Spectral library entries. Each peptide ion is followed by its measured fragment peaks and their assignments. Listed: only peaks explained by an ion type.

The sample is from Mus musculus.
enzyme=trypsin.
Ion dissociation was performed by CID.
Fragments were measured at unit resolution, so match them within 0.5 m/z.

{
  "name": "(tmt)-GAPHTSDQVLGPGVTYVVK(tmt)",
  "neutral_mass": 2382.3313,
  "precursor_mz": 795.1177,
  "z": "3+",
  "productMz": [773.65, 646.92, 618.36, 561.84, 574.73, 955.16, 838.37, 1148.60, 1091.65, 475.30, 546.45, 737.33, 896.54, 512.39, 823.86, 1004.42, 762.44, 376.31, 1292.60, 1235.64, 723.86, 631.34, 789.21, 814.86, 839.50, 1261.70, 1149.53, 905.26, 1293.65, 695.32, 1092.84, 1236.66, 738.25, 895.31],
  "rel": [999, 742, 687, 538, 448, 418, 416, 344, 336, 268, 267, 255, 247, 243, 210, 167, 152, 149, 149, 145, 142, 141, 141, 128, 128, 112, 104, 101, 89, 58, 48, 45, 37, 35],
  "ann": ["b14^2+", "b11^2+", "b10^2+", "b9^2+", "y9^2+", "b17^2+", "y5", "y9", "y8", "y2", "y8^2+", "y4", "y15^2+ or b16-18^2+", "b8^2+", "b15^2+", "b18^2+", "b6-18", "y1", "b11", "b10", "b13^2+", "y10^2+", "parent-18^3+", "b15-18^2+", "y5 isotope", "y10", "y9 isotope", "b16^2+", "b11 isotope", "b12^2+", "y8 isotope", "b10 isotope", "y4 isotope", "b7"]
}
Chance of being right: 99%

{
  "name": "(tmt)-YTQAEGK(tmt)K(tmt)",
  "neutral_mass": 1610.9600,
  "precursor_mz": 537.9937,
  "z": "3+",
  "productMz": [395.85, 532.04, 822.39, 393.26, 619.00, 496.05, 376.25, 460.35, 559.84, 622.46, 494.30, 365.35, 823.31],
  "rel": [999, 690, 348, 223, 196, 186, 144, 132, 106, 77, 77, 73, 51],
  "ann": ["y3^2+", "parent-18^3+", "b5", "b1", "b7^2+", "y5^2+", "y1", "y4^2+", "y6^2+", "b3", "b2", "a1", "b5 isotope"]
}
Chance of being right: 99%

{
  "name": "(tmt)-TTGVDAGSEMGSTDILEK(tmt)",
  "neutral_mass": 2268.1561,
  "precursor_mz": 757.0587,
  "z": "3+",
  "productMz": [883.12, 505.34, 618.34, 947.55, 826.23, 703.38, 751.14, 376.27, 661.72, 748.43, 769.87, 704.49, 846.38, 817.34, 1178.46, 588.30, 847.44, 524.38, 377.22, 831.35, 487.38],
  "rel": [999, 632, 626, 558, 496, 418, 281, 271, 198, 187, 185, 184, 164, 136, 83, 77, 65, 62, 57, 53, 50],
  "ann": ["b16^2+", "y2", "y3 or b11^2+", "y6", "b15^2+", "b5", "parent-18^3+", "y1", "b12^2+", "y12^2+", "b14^2+", "b5 isotope", "y5", "b15-18^2+", "b10", "b4", "y5 isotope", "b9^2+", "y1 isotope", "b7", "y2-18"]
}
Chance of being right: 99%

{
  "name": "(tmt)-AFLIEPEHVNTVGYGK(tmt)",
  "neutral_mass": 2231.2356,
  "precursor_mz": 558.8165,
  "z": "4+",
  "productMz": [790.41, 818.92, 433.32, 327.22, 653.11, 740.87, 298.70, 376.18, 781.21, 654.18, 596.13, 690.38, 377.25],
  "rel": [999, 754, 734, 418, 383, 348, 150, 135, 81, 70, 62, 35, 15],
  "ann": ["b12^2+", "b13^2+", "y2", "y4^2+", "y4", "b11^2+", "y3^2+", "y1", "b12-18^2+", "y4 isotope", "y3", "b10^2+", "y1 isotope"]
}
Chance of being right: 99%